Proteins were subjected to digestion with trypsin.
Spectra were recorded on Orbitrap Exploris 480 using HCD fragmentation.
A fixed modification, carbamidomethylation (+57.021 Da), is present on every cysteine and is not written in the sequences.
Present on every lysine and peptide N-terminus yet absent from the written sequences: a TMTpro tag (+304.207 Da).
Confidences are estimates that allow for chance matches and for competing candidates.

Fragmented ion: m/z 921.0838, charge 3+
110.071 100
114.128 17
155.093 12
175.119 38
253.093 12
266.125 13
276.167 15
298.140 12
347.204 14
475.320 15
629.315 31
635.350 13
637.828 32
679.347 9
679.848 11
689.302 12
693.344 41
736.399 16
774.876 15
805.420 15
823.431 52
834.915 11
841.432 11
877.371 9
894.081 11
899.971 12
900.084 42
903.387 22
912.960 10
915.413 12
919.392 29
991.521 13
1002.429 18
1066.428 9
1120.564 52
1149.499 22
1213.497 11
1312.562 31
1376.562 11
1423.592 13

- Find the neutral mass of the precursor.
  By the relation M = (m/z − 1.00728) × 3, M is 2760.230 Da.

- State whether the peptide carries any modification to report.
  Yes, it has oxidation on M13 and phosphorylation on Y16.

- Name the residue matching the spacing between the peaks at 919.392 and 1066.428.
  The gap amounts to 147.036; the matching residue is methionine (M) with oxidation at residue mass 147.035.

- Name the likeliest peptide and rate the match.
  1) GLCTSPAEHQYFM(ox)TEY(ph)VATR (confidence 0.99)

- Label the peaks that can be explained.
  immonium H at 110.07, y1+ at 175.12, HQ internal at 266.13, y2+ at 276.17, PAE internal at 298.14, y3+ at 347.20, b2+ at 475.32, b9++ at 629.32, b3+ at 635.35, y5+ at 689.30, b10++ at 693.34, b4+ at 736.40, b11++ at 774.88, b5-H2O+ at 805.42, b5+ at 823.43, parent-NH3+++ at 915.41, y7+ at 919.39, b7+ at 991.52, y8-CH4SO+ at 1002.43, y8+ at 1066.43, b8+ at 1120.56, y9-CH4SO+ at 1149.50, y9+ at 1213.50, y10-CH4SO+ at 1312.56, y10+ at 1376.56

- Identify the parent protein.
  Mitogen-activated protein kinase 7 (MAPK7, Q13164), residues 206 to 225.